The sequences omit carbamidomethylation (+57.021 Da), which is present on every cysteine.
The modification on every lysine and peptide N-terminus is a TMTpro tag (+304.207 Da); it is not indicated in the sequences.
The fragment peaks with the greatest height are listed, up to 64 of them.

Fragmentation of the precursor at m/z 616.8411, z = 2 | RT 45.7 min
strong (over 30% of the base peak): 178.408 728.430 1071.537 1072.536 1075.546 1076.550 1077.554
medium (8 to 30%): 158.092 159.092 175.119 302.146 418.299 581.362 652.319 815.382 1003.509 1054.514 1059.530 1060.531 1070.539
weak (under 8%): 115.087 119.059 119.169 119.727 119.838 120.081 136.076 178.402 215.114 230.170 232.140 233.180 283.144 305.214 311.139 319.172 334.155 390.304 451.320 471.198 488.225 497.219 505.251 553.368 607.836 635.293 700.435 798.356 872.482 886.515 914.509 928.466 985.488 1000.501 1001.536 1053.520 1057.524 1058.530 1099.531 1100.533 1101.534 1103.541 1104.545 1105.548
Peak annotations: imm F at 120.081; imm Y at 136.076; y_1-NH3 at 158.092; imm W at 159.092; y_1 at 175.119; y_2-NH3 at 215.114; y_2 at 232.140; y_3-NH3 at 302.146; whole tag at 305.214; y_3 at 319.172; a_1 at 390.304; b_1 at 418.299; y_4-NH3 at 488.225; YFW internal at 497.219; y_4 at 505.251; a_2 at 553.368; b_2 at 581.362; precursor-H2O²⁺ at 607.836; y_5-NH3 at 635.293; y_5 at 652.319; a_3 at 700.435; b_3 at 728.430; y_6-NH3 at 798.356; y_6 at 815.382; a_4 at 886.515; b_4 at 914.509; b_5 at 1001.536
Plausible peptides:
1. LYFWSGR (near certain)
Elemental formula: C54[13C]7H86N12[15N]2O13
Mass error: +0.2 ppm
Intensity explained: 29%
Cleavages seen: 6 of 6
Source protein: Host cell factor 2 (HCFC2, Q9Y5Z7)
Taxon: Homo sapiens
Measured neutral mass: 1231.668 Da
Residues the ladder does not order: none

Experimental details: The analysed material came from Homo sapiens. Protease used: trypsin. The measurements used Orbitrap Fusion Lumos as the mass spectrometer and HCD for fragmentation.